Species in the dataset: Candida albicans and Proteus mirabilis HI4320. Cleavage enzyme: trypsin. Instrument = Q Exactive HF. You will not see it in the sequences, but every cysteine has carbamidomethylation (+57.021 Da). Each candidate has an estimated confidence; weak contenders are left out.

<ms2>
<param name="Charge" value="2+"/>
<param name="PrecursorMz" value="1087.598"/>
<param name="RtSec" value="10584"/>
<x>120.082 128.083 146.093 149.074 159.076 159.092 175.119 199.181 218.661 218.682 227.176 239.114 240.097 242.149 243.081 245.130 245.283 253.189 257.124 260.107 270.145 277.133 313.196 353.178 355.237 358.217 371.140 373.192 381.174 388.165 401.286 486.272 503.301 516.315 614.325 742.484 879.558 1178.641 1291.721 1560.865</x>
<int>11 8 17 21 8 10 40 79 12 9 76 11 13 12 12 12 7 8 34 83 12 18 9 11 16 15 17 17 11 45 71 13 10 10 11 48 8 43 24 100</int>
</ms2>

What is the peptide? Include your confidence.
LIMQQPTAISAYDLLDLLR (prob. 0.99)

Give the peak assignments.
y1 at 175.119, y3 at 401.286, y4 at 516.315, y6 at 742.484, y10 at 1178.641, y11 at 1291.721, y14 at 1560.865, b2 at 227.176, b3 at 358.217, b4 at 486.272, b5 at 614.325, a2 at 199.181, internal SA at 159.076, internal IM at 245.130, internal QQ at 257.124, internal MQ at 260.107, internal PTA at 270.145, internal IMQ at 373.192, internal MQQ at 388.165

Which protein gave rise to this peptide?
Zinc uptake regulation protein (zur, B4EYJ3, Proteus mirabilis), residues 31 to 49.

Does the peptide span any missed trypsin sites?
Missed cleavages: none.